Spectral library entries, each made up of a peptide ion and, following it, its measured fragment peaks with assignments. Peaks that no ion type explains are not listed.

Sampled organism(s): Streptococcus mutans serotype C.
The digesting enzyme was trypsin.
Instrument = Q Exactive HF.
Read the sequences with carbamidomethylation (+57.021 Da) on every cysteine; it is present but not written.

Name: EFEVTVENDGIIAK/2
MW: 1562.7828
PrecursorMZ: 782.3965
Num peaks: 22
120.081 662 imm. F
129.103 733 y1-H2O
130.086 186 y1-NH3
143.119 148 internal GI-CO
147.113 458 y1
171.113 156 internal GI
201.124 386 y2-NH3
218.150 368 y2
249.123 784 a2
259.108 688 b2-H2O
277.119 610 b2
331.235 410 y3
388.152 619 b3-H2O
400.184 125 internal NDGI
406.162 563 b3
501.337 352 y5
588.261 155 b5-H2O
730.410 180 y7
859.455 687 y8
958.514 534 y9
1059.564 999 y10
1158.635 351 y11
Est. probability: 0.99

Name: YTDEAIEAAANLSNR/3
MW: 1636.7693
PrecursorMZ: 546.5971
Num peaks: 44
115.087 106 internal AA-CO
136.076 437 imm. Y
143.081 89 internal AA
158.092 75 y1-NH3
173.092 68 internal EA-CO
175.119 461 y1
186.087 140 internal AN
200.139 117 internal NL-CO
201.086 132 internal EA
202.083 64 internal SN
214.118 173 internal AAA
217.081 95 internal TD
228.135 100 internal NL
237.122 158 a2
247.110 186 b2-H2O
265.118 88 b2
272.133 84 y2-NH3
289.162 95 y2
314.171 90 internal EAI
316.114 270 internal DEA
346.126 76 internal TDE
359.168 123 y3-NH3
376.194 713 y3
380.143 76 b3
417.161 247 internal TDEA
489.277 440 y4
491.178 83 b4-H2O
509.185 89 b4
562.209 106 b5-H2O
580.225 314 b5
586.293 231 y5-NH3
603.320 999 y5
657.333 234 y6-NH3
674.357 811 y6
693.308 177 b6
728.367 122 y7-NH3
745.394 413 y7
799.402 100 y8-NH3
804.333 114 b7-H2O
816.434 350 y8
822.351 251 b7
893.393 132 b8
928.442 75 y9-NH3
945.469 228 y9
Est. probability: 0.99

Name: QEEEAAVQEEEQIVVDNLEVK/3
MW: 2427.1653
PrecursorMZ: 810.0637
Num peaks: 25
228.133 85 internal VQ
240.097 120 b2-H2O
241.081 410 b2-NH3
258.108 300 b2
259.092 220 internal EE
329.146 76 internal VDN
343.159 61 internal DNL
369.140 115 b3-H2O
370.124 190 b3-NH3
375.225 72 y3
387.151 276 b3
388.137 65 internal EEE
472.203 92 internal DNLE
498.184 116 b4-H2O
516.194 100 b4
570.206 216 b5-NH3
602.351 199 y5
640.255 92 b6-H2O
641.242 81 b6-NH3
658.271 381 b6
717.381 413 y6
757.333 325 b7
816.446 637 y7
915.512 999 y8
1028.593 293 y9
Est. probability: 0.99